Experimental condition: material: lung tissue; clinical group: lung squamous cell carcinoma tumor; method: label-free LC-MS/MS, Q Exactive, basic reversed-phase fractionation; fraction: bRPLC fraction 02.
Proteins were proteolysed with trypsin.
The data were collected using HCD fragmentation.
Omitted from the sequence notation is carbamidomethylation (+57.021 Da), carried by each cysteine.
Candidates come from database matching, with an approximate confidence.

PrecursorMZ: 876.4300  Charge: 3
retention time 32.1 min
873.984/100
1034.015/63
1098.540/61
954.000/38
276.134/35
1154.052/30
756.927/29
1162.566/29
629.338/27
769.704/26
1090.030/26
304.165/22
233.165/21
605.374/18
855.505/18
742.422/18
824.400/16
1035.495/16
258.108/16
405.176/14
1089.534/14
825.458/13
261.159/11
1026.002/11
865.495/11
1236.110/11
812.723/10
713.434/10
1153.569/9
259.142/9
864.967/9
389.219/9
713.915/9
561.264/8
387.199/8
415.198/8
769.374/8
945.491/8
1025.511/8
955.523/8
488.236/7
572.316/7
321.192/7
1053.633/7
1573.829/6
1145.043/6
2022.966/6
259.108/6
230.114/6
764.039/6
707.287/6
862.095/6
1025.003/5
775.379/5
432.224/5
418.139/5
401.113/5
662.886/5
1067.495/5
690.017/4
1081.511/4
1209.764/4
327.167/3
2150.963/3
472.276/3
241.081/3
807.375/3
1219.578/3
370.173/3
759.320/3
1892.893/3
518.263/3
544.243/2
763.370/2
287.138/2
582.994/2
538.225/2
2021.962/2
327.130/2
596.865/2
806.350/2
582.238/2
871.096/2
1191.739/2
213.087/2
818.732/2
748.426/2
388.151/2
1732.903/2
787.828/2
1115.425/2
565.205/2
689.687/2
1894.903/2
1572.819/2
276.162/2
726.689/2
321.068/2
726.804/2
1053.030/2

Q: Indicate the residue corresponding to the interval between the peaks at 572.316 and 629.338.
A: A difference of 57.022 is observed; it matches glycine (G), residue mass 57.021.

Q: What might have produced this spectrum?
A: (carb)-LFQECCPHSTDRVVLIGGKPDR, almost certain, 99%

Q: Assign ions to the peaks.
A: y3 +PDR at 387.199, y5 +GK at 572.316, y6 +G at 629.338, y7 +I at 742.422, y8 +L at 855.505, y10 +VV at 1053.633, y11++ +R at 605.374, y12++ +D at 662.886, y14++ +ST at 756.927, y15++ +H at 825.458, y16++ +P at 873.984, y17++ +C at 954.000, y18++ +C at 1034.015, y19++ +E at 1098.540, y20++ +Q at 1162.566, y20+++ at 775.379, y21++ +F at 1236.110, y21+++ at 824.400, b2 +(carb)-LF at 304.165, b3 +Q at 432.224, b4 +E at 561.264, b12++ at 787.828, y3-NH3 at 370.173, y11-H2O at 1191.739, y11-NH3++ at 596.865, y17-NH3++ at 945.491, y18-H2O++ at 1025.003, y18-NH3++ at 1025.511, y19-H2O++ at 1089.534, y19-NH3++ at 1090.030, y20-H2O++ at 1153.569, y20-NH3++ at 1154.052, b3-NH3 at 415.198, b4-NH3 at 544.243, internal-PD at 213.087, internal-QE-CO at 230.114, internal-QE at 258.108, internal-FQ at 276.134, internal-CC at 321.068, internal-FQE at 405.176, internal-QEC at 418.139, internal-PHSTD at 538.225, internal-FQEC at 565.205